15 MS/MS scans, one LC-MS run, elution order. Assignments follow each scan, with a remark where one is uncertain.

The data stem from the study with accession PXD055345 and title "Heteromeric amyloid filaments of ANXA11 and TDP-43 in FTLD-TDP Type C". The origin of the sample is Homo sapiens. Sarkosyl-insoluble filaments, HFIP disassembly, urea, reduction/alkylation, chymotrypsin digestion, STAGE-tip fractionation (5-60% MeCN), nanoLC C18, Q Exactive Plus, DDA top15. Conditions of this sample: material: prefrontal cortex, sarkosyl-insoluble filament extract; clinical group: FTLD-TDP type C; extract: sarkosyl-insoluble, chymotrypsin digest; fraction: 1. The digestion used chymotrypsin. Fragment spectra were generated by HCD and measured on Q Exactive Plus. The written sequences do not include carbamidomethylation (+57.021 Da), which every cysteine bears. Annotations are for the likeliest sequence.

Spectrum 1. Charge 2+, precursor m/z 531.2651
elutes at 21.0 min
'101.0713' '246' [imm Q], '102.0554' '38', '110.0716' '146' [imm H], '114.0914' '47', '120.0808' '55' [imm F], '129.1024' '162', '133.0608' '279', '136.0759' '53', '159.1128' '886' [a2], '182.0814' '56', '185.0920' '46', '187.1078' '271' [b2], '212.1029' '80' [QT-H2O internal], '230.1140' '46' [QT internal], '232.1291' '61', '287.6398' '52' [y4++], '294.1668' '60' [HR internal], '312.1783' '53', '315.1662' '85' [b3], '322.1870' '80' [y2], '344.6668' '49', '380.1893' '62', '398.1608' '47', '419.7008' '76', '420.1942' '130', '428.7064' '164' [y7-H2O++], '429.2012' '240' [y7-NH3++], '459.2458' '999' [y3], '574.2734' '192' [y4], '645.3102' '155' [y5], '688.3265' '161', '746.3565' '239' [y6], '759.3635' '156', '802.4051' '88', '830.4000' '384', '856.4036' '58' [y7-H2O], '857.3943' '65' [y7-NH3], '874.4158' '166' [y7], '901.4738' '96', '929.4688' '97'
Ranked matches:
  SVQTADHRF as its M+1 isotope (prob. 99%)
Formula: C45H69N15O15
Theoretical neutral mass: 1059.5098 Da
Precursor neutral mass: 1060.516 Da (M+1 peak)

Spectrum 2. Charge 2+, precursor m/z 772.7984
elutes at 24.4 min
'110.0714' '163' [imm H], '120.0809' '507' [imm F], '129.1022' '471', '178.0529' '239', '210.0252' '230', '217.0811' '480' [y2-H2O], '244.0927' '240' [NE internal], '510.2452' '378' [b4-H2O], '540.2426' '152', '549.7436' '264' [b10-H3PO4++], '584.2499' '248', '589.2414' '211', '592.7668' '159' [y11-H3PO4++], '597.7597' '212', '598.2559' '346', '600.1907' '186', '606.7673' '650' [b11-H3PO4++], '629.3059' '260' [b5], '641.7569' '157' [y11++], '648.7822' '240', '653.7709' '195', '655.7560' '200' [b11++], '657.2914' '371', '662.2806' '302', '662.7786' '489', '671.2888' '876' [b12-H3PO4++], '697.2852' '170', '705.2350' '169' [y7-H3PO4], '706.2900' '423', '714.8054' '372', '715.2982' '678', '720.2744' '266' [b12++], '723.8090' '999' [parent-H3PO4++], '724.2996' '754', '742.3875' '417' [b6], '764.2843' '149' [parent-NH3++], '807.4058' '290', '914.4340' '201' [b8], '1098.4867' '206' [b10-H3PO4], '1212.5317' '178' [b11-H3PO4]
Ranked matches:
  FDKHTLGDS[Phospho]DNES (prob. 98%)
Formula: C60H90N17O29P
Theoretical neutral mass: 1543.5828 Da
Precursor error: -0.4 ppm
Precursor neutral mass: 1543.582 Da

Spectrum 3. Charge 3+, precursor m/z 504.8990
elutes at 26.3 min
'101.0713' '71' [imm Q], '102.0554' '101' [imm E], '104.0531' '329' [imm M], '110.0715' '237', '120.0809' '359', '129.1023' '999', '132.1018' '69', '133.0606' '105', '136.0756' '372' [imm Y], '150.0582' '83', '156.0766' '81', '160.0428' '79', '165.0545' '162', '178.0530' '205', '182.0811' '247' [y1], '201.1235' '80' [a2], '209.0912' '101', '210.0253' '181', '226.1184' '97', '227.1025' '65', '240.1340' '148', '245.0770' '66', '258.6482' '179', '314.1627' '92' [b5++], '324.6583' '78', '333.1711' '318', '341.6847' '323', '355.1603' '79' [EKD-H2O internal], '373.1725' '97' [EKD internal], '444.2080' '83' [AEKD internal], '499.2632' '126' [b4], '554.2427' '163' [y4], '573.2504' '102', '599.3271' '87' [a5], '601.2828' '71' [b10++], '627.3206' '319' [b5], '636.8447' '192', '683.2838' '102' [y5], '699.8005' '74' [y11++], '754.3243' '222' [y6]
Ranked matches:
  LDRNQMAEKDEY as its M+1 isotope (prob. 99%)
Formula: C62H98N18O24S
Theoretical neutral mass: 1510.6722 Da
Precursor neutral mass: 1511.675 Da (M+1 peak)

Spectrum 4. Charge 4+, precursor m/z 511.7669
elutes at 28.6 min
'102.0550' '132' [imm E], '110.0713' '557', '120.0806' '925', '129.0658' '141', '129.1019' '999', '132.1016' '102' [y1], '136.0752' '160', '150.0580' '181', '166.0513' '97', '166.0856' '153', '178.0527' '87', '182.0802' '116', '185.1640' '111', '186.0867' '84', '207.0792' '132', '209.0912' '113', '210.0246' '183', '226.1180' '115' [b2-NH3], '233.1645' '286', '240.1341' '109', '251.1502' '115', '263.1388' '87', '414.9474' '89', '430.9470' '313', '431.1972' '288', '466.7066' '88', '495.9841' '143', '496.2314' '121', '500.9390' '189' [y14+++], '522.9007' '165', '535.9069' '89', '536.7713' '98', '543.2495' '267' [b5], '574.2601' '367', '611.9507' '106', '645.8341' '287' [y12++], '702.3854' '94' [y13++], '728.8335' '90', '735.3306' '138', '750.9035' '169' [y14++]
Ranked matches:
  NKGQDPLADRGEKDTAKSL as its M+1 isotope (prob. 60%)
Precursor neutral mass: 2043.038 Da (M+1 peak)

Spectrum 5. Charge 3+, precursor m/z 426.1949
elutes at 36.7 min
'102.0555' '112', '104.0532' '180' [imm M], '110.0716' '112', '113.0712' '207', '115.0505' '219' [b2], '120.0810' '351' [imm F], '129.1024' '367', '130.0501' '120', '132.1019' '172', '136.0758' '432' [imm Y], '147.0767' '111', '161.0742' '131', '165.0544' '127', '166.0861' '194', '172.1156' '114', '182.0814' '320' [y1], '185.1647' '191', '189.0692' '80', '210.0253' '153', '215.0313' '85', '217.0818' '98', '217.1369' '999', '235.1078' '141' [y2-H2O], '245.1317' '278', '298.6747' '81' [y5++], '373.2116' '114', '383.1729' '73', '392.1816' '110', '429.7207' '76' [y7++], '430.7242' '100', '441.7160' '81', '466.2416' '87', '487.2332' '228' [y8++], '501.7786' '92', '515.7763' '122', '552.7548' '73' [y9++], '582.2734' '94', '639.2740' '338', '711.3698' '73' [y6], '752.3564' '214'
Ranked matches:
  GGGMDFDSKKAY as its M+1 isotope (prob. 99%)
Formula: C55H82N14O19S
Theoretical neutral mass: 1274.5601 Da
Precursor neutral mass: 1275.563 Da (M+1 peak)

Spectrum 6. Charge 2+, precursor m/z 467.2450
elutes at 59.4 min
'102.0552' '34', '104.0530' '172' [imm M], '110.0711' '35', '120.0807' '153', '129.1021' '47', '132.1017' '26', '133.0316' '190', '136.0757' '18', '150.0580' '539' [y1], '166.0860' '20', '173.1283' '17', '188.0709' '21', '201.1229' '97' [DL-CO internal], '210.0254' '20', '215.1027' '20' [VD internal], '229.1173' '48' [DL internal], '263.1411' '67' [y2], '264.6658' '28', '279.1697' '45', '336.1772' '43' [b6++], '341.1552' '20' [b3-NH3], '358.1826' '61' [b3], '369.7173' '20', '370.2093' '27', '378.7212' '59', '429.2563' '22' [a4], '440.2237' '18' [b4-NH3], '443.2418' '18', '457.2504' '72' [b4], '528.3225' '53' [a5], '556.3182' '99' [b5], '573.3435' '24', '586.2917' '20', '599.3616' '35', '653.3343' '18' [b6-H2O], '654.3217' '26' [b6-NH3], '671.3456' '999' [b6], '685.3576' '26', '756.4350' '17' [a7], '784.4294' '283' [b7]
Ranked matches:
  SNRVVDLM (prob. 99%)
Formula: C38H68N12O13S
Theoretical neutral mass: 932.4750 Da
Precursor error: +0.5 ppm
Precursor neutral mass: 932.475 Da

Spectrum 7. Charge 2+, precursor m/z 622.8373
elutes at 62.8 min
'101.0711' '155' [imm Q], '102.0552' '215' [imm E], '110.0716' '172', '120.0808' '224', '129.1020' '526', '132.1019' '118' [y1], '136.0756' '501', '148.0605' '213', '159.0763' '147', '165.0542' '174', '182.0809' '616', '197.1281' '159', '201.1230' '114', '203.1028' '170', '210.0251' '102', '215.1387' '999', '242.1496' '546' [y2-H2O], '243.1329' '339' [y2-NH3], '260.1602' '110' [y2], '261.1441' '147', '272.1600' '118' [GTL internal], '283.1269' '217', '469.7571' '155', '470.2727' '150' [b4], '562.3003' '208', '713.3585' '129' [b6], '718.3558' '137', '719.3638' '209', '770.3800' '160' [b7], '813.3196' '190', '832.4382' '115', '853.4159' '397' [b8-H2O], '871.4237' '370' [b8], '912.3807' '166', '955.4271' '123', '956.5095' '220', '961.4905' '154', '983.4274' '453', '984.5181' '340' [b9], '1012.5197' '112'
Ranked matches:
  RVVDNEGTLQL as its M+1 isotope (prob. 99%)
Formula: C52H90N16O19
Theoretical neutral mass: 1242.6568 Da
Precursor neutral mass: 1243.660 Da (M+1 peak)

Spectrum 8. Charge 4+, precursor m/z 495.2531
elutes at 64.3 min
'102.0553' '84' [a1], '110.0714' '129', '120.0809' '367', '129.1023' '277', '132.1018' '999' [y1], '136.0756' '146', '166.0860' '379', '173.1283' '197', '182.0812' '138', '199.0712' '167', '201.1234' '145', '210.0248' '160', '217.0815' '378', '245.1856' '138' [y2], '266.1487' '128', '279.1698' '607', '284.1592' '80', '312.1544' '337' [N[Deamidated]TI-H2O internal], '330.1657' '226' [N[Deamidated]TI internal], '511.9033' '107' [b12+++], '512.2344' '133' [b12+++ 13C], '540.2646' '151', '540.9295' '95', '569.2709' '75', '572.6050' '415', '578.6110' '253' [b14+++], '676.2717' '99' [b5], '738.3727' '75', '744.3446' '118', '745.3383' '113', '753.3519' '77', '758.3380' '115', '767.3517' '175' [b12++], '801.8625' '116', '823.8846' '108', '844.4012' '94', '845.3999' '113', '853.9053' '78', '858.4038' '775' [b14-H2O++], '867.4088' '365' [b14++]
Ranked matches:
  ERTCEKVEERN[Deamidated]TISLL (prob. 70%)
  ERTCEKVEER[Deamidated]NTISLL (prob. 5%)
Precursor neutral mass: 1976.983 Da

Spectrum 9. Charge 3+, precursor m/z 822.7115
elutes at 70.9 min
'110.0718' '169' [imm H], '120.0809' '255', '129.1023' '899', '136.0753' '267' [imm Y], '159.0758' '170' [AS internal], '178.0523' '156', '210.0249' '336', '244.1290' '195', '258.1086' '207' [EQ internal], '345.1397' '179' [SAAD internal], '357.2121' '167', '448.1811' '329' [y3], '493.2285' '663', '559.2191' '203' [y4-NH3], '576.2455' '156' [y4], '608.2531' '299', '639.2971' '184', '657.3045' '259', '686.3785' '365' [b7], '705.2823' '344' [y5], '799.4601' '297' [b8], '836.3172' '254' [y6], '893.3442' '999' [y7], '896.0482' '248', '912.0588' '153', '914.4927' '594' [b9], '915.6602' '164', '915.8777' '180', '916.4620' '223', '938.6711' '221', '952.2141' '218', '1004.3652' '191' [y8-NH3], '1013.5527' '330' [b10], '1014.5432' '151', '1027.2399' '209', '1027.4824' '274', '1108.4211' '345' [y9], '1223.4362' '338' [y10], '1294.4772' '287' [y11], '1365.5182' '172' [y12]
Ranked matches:
  AKTASNIIDVSAADSQGMEQHEY as its M+1 isotope (prob. 99%)
Formula: C102H161N29O40S
Theoretical neutral mass: 2464.1176 Da
Precursor neutral mass: 2465.113 Da (M+1 peak)

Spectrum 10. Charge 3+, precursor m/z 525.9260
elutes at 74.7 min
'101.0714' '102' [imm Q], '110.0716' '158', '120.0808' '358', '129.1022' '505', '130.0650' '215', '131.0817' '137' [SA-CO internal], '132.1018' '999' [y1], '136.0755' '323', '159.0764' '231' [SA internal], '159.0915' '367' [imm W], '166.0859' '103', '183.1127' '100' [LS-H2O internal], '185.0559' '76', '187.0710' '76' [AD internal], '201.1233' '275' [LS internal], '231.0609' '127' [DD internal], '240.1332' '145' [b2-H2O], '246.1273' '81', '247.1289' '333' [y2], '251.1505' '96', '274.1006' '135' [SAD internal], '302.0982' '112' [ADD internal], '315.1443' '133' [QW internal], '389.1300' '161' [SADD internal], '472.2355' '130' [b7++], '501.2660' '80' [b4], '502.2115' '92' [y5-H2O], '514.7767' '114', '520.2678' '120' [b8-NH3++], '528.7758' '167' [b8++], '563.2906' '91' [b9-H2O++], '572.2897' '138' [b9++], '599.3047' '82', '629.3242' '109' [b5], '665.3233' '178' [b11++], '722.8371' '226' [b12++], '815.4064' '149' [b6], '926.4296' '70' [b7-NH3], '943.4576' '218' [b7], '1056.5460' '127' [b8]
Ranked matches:
  KEKN[Deamidated]QWQLSADDL (prob. 95%)
Formula: C68H106N18O25
Theoretical neutral mass: 1574.7577 Da
Precursor error: -0.9 ppm
Precursor neutral mass: 1574.756 Da

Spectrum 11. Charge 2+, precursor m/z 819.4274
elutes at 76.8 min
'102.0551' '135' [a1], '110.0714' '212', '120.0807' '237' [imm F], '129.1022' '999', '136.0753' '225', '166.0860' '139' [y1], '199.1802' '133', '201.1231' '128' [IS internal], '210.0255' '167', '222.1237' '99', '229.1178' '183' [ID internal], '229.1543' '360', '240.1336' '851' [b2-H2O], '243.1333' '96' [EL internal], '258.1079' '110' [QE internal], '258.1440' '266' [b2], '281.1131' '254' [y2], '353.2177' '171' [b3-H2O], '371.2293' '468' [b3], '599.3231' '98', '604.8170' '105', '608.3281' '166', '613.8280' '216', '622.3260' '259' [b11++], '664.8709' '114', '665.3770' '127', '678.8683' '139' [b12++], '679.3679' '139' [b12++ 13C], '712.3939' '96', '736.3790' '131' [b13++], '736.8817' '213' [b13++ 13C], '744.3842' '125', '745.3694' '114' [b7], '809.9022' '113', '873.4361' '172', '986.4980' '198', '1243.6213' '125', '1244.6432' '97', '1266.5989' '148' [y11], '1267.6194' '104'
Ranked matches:
  EKISESAKQELIDF as its M+1 isotope (prob. 90%)
Formula: C72H117N17O26
Theoretical neutral mass: 1635.8356 Da
Precursor neutral mass: 1636.840 Da (M+1 peak)

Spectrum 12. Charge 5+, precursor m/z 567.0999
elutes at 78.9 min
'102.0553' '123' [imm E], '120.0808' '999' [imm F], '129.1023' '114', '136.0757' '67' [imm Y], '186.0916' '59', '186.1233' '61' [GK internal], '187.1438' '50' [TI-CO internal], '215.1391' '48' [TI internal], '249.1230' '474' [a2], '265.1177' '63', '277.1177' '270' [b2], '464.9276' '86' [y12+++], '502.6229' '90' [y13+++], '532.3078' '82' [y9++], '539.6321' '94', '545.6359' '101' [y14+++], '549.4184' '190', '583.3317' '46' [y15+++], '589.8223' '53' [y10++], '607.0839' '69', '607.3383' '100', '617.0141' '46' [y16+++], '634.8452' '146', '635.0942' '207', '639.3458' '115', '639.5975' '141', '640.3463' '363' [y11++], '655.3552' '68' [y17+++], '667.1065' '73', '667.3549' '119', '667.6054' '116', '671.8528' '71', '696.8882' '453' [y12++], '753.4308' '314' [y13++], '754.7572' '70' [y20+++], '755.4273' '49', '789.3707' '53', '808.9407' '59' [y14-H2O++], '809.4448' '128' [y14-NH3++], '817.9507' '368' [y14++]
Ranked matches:
  FEEYGKIDTIEIITDRQSGKKRGF as its M+1 isotope (prob. 90%)
Formula: C126H200N34O40
Theoretical neutral mass: 2829.4661 Da
Precursor neutral mass: 2830.463 Da (M+1 peak)

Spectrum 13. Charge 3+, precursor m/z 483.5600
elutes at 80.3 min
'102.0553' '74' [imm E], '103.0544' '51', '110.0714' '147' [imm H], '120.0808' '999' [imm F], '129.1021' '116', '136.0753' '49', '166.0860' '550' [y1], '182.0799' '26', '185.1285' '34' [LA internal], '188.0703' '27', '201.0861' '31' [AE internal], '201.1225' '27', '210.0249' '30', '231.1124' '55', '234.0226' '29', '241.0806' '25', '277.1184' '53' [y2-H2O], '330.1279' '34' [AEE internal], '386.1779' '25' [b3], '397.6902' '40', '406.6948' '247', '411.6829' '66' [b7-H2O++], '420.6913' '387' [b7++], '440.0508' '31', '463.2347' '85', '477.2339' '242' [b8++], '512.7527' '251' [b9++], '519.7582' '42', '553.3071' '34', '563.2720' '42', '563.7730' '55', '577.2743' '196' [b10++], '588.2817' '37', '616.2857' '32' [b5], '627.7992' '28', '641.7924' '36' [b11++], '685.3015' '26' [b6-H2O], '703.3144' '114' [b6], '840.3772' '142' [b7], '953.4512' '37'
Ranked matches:
  DNRMVSHLAEEF as its M+1 isotope (prob. 99%)
Formula: C61H94N18O21S
Theoretical neutral mass: 1446.6562 Da
Precursor neutral mass: 1447.658 Da (M+1 peak)

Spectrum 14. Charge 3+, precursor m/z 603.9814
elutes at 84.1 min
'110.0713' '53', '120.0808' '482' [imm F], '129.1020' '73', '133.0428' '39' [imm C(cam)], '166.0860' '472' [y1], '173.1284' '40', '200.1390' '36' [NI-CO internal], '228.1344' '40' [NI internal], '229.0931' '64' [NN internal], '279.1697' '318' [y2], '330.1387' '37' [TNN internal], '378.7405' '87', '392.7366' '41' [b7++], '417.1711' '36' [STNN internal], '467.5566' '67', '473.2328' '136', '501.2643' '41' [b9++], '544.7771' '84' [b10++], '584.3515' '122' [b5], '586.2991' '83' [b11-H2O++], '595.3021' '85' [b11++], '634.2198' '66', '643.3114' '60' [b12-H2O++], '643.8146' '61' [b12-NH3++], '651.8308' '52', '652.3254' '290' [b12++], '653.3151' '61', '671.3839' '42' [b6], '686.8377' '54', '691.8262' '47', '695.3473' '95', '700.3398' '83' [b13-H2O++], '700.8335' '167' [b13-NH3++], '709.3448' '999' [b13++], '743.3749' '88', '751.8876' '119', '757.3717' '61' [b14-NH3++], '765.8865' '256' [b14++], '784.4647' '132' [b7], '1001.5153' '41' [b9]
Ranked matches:
  RKIADSIGCSTNNILF as its M+1 isotope (prob. 99%)
Formula: C77H129N23O25S
Theoretical neutral mass: 1807.9251 Da
Precursor neutral mass: 1808.922 Da (M+1 peak)

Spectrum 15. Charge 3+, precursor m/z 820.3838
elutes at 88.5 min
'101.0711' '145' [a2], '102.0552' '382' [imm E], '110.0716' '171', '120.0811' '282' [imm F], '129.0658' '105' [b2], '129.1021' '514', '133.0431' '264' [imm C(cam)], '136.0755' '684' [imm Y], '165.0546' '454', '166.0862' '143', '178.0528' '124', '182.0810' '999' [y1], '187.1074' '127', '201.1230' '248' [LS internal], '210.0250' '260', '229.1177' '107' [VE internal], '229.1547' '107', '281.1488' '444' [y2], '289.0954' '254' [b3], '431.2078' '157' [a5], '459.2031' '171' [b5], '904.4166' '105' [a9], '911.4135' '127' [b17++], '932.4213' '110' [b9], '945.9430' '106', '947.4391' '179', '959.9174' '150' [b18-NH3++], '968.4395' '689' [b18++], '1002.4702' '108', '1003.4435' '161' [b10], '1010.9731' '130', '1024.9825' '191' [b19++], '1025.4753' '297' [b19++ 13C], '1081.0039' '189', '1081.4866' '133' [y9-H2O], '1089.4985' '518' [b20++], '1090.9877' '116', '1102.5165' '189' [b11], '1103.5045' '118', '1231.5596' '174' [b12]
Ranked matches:
  GACGLSEEKAVEKFGEENIEVY as its M+1 isotope (prob. 99%)
Formula: C106H164N26O39S
Theoretical neutral mass: 2457.1370 Da
Precursor neutral mass: 2458.130 Da (M+1 peak)